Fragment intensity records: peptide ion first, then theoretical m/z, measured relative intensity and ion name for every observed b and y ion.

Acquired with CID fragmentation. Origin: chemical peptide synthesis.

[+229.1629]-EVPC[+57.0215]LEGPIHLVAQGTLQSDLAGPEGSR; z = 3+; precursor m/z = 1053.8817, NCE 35
319.172 3 y(3)
359.213 8 b(1)
458.281 18 b(2)
545.268 7 y(5)
555.334 1 b(3)
602.289 29 y(6)
673.326 18 y(7)
681.358 100 b(10)++
715.365 8 b(4)
737.900 77 b(11)++
786.410 38 y(8)
787.434 98 b(12)++
822.953 26 b(13)++
828.449 9 b(5)
843.426 1 y(17)++
886.982 56 b(14)++
901.437 11 y(9)
915.493 19 b(15)++
957.491 86 b(6)
966.017 14 b(16)++
968.498 15 y(19)++
988.469 30 y(10)
1014.513 36 b(7)
1022.559 20 b(17)++
1073.566 1 y(21)++
1086.588 33 b(18)++
1102.077 18 y(22)++
1111.566 3 b(8)
1116.528 28 y(11)
1130.104 4 b(19)++
1166.598 1 y(23)++
1187.617 50 b(20)++
1223.140 1 y(24)++
1224.650 43 b(9)
1229.612 20 y(12)
1244.159 26 b(21)++
1279.678 51 b(22)++
1308.189 17 b(23)++
1330.660 14 y(13)
1351.682 20 y(26)++
1361.708 5 b(10)
1387.681 47 y(14)
1401.216 6 y(27)++
1421.236 12 b(25)++
1449.747 2 b(26)++
1474.793 4 b(11)
1493.263 3 b(27)++
1515.740 14 y(15)
1573.861 4 b(12)
1586.777 32 y(16)
1644.898 2 b(13)
1685.845 18 y(17)
1772.957 1 b(14)
1798.929 8 y(18)
1935.988 2 y(19)

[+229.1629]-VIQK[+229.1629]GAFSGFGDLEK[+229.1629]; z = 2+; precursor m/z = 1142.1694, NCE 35
329.239 2 b(1)
376.276 20 y(1)
442.323 8 b(2)
505.318 7 y(2)
570.381 7 b(3)
601.887 2 b(7)++
618.402 74 y(3)
645.403 1 b(8)++
650.343 1 y(10)++
733.429 6 y(4)
747.448 2 b(10)++
790.451 13 y(5)
833.472 26 b(12)++
857.482 9 y(12)++
890.014 4 b(13)++
921.512 13 y(13)++
927.639 25 b(4)
937.519 6 y(6)
954.535 16 b(14)++
978.054 34 y(14)++
984.661 11 b(5)
994.541 22 y(7)
1055.698 24 b(6)
1081.573 28 y(8)
1202.766 24 b(7)
1228.641 19 y(9)
1289.798 16 b(8)
1299.678 10 y(10)
1346.820 6 b(9)
1356.700 40 y(11)
1493.888 16 b(10)
1550.910 6 b(11)
1665.937 100 b(12)
1713.958 12 y(12)
1779.021 8 b(13)
1842.016 6 y(13)
1908.063 29 b(14)
1955.100 14 y(14)

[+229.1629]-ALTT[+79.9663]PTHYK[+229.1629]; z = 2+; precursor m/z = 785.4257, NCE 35
301.207 4 b(1)
376.276 13 y(1)
414.291 8 b(2)
515.339 6 b(3)
516.260 1 b(7)++
528.260 1 y(6)++
539.339 12 y(2)
597.792 7 b(8)++
635.326 1 y(8)++
676.398 13 y(3)
696.353 5 b(4)
777.446 21 y(4)
874.498 100 y(5)
894.453 1 b(6)
1031.512 2 b(7)
1156.560 4 y(7)
1194.576 6 b(8)
1269.644 2 y(8)

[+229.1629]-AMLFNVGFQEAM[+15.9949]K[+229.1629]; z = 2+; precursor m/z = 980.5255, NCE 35
376.276 67 y(1)
432.248 33 b(2)
545.332 67 b(3)
692.400 67 b(4)
806.443 67 b(5)
905.512 100 b(6)
962.533 67 b(7)
1055.539 67 y(7)